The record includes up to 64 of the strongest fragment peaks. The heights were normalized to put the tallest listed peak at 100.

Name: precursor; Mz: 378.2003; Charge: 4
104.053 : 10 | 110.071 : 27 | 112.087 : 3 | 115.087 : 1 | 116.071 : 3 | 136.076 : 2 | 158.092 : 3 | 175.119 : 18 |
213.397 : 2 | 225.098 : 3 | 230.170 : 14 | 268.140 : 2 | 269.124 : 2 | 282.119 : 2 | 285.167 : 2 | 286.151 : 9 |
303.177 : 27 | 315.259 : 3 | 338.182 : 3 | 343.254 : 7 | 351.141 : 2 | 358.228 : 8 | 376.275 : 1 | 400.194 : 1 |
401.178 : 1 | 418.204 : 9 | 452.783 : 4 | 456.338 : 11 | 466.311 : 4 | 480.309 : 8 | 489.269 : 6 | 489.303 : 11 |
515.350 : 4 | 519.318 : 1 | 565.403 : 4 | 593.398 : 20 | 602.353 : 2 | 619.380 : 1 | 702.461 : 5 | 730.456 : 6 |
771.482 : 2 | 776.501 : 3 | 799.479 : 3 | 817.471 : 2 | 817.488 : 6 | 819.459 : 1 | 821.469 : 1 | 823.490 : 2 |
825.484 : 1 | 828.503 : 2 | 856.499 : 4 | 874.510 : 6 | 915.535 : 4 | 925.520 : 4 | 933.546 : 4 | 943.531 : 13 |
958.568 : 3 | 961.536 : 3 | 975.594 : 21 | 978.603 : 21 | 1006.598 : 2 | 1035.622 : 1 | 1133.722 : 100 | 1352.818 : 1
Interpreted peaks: y1 = 175.119; y2 = 303.177; y3 = 418.204; b1 = 343.254; b2 = 456.338; b3 = 593.398; b4 = 730.456; b5 = 817.488; b6 = 874.510; b7 = 961.536; y1-NH3 = 158.092; y2-H2O = 285.167; y2-NH3 = 286.151; y3-H2O = 400.194; y3-NH3 = 401.178; b5-H2O = 799.479; b6-H2O = 856.499; b7-H2O = 943.531; a1 = 315.259; a3 = 565.403; a4 = 702.461; a7 = 933.546; int HS = 225.098; int HSG = 282.119; Imm-M = 104.053; Imm-H = 110.071; Imm-R-NH3 = 112.087; whole tag = 230.170
Candidate: (tmt)-IIHHSGSMDQR
Confidence: 99%
PTMs: a TMT 6/10/11-plex tag on the N-terminus
Formula: C60[13C]4H105N20[15N]O19S
Monoisotopic mass: 1508.7721 Da
Error: +0.0 ppm
Matched intensity: 48%
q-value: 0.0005
Protein's organism: Homo sapiens
Observed mass: 1508.772 Da
Order not shown by the fragments: none

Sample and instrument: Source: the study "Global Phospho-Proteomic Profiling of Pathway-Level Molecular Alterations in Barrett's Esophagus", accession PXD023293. Organism: Homo sapiens. Experimental condition: material: esophageal biopsy; multiplexed: Barrett's esophagus, paired adjacent normal and non-Barrett's control biopsies. Enzyme: trypsin. Acquisition instrument: Q Exactive HF-X. Note that fragments of known charge are reported as if singly charged.